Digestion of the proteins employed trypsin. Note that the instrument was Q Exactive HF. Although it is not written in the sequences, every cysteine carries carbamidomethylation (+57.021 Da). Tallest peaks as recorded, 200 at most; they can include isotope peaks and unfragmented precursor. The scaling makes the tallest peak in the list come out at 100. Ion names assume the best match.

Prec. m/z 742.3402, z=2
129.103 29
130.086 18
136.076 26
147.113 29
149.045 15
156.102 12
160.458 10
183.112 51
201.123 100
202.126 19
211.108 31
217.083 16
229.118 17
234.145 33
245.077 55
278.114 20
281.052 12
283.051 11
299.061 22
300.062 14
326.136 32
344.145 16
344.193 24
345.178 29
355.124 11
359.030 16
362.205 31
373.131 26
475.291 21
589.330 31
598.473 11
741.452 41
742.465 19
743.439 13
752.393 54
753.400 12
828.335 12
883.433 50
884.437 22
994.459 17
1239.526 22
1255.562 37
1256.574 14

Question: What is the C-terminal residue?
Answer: Lysine (K)

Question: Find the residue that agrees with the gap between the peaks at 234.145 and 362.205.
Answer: gap=128.060; residue=glutamine (Q); residue mass=128.059

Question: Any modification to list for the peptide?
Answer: Modifications to report: none.

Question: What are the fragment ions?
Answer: 147.11: y1 +K, 234.15: y2 +S, 362.21: y3 +Q, 475.29: y4 +I, 589.33: y5 +N, 752.39: y6 +Y, 883.43: y7 +M, 1255.56: y10 +DEQ, 229.12: b2 +EV, 344.15: b3 +D, 129.10: y1-H2O, 130.09: y1-NH3, 344.19: y3-H2O, 345.18: y3-NH3, 994.46: y8-NH3, 211.11: b2-H2O, 326.14: b3-H2O, 201.12: a2, 217.08: DE-CO internal, 245.08: DE internal, 278.11: YN internal, 136.08: imm(Y), 202.13: a2 isotope, 753.40: y6 isotope, 884.44: y7 isotope, 1256.57: y10 isotope

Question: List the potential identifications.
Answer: EVDEQMYNIQSK [99%]

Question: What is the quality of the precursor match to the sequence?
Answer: Referenced to the computed m/z of 742.3403, the error is -0.1 ppm.

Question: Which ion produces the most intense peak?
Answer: The m/z 201.123 peak is a2, meaning the first 2 residues (EV), charge 1+, minus CO.

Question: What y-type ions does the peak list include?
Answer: y1, y2, y3, y4, y5, y6, y7 and y10.